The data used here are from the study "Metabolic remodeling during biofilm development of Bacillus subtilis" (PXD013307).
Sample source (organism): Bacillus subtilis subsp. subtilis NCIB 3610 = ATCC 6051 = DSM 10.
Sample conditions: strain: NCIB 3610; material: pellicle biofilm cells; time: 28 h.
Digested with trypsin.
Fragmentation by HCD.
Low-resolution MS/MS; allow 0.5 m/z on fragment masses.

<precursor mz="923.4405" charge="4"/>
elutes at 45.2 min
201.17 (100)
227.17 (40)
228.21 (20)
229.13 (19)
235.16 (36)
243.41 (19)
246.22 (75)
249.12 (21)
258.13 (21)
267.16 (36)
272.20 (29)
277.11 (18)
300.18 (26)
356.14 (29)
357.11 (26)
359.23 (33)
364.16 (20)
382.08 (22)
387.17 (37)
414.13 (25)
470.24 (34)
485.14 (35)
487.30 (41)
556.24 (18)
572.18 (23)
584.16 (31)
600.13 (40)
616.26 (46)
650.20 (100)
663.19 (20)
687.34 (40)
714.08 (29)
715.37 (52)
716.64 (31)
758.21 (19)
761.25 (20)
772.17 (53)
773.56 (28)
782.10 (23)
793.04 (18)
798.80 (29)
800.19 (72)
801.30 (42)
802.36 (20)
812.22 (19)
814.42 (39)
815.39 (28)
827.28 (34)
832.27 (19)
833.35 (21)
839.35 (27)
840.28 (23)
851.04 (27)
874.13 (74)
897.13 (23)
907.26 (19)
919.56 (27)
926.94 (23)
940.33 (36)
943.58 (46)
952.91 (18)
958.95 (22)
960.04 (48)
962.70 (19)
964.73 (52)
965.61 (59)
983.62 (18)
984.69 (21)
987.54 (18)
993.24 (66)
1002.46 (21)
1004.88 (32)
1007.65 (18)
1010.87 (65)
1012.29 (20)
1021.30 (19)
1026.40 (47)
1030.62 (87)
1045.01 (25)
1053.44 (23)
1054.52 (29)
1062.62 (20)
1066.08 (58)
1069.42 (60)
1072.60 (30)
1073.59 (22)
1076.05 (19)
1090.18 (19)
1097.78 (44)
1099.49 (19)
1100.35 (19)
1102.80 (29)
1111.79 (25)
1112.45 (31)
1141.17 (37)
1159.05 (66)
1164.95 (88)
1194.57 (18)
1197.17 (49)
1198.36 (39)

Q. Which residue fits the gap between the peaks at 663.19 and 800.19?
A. A residue mass of 137.06, that of histidine (H), matches the observed gap of 137.00.

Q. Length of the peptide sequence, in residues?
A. The peptide is 31 residues long.

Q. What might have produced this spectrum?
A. SLADFEHPDSIYWAHEDHNKPEEEVVEQIVK (confident, 99%)

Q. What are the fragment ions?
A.
* 201.17 = b2
* 246.22 = y2
* 800.19 = b7
* 1159.05 = y19++
* 715.37 = y6
* 964.73 = y24+++
* 1197.17 = b20++
* 960.04 = b24+++
* 616.26 = y5
* 943.58 = y8
* 801.30 = b7 isotope
* 487.30 = y4
* 687.34 = y17+++
* 814.42 = y7
* 387.17 = b4
* 827.28 = y20+++
* 359.23 = y3
* 1072.60 = y9
* 272.20 = b3
* 714.08 = y12++
* 1054.52 = y9-H2O
* 897.13 = y15++
* 1053.44 = y26+++
* 1073.59 = y9 isotope
* 1012.29 = b9
* 663.19 = b6
* 1099.49 = b10
* 1076.05 = b18++
* 1007.65 = b17++
* 1194.57 = b11-H2O

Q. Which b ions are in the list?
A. b2, b3, b4, b6, b7, b9, b10, b17, b18, b20 and b24.

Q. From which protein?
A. Alanine--anticapsin ligase (bacD, P39641), residues 64 to 94.